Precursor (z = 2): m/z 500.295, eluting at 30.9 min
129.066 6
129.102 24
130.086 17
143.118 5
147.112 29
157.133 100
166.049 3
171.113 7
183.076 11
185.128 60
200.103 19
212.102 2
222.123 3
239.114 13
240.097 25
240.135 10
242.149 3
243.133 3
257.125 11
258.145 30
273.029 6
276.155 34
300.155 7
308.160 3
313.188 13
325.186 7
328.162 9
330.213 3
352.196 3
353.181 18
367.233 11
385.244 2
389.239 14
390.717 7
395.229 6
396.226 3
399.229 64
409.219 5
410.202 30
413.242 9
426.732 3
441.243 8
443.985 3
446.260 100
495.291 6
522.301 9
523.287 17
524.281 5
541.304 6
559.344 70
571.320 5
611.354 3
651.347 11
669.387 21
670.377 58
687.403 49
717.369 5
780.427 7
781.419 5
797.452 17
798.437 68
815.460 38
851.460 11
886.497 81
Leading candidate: IAQQLGLEK
P(correct): 99%
Elemental formula: C44H78N12O14
Monoisotopic mass: 998.5760 Da
Matched intensity: 78%
Cleavages seen: 8 of 8
Fragment assignments: a2 157.133 | y4 446.260 | y8 886.497 | y5 559.344 | y7-NH3 798.437 | y7-H2O 2+ 399.229 | b2 185.128 | y6-NH3 670.377 | y6 687.403 | y7 815.460 | y2 276.155 | y2-H2O 258.145 | y1 147.112 | y1-H2O 129.102 | y6-H2O 669.387 | int. AQ 200.103 | y7-H2O 797.452 | y1-NH3 130.086 | y3 389.239 | b3 313.188 | int. QQ 257.125 | int. LGLE 413.242 | int. AQQ 328.162 | b4 441.243 | int. LG 171.113 | int. GLE 300.155 | int. LG-CO 143.118 | int. QL 242.149 | b6 611.354 | int. LE 243.133

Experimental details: Taxonomy: Homo sapiens. Fragmented by HCD.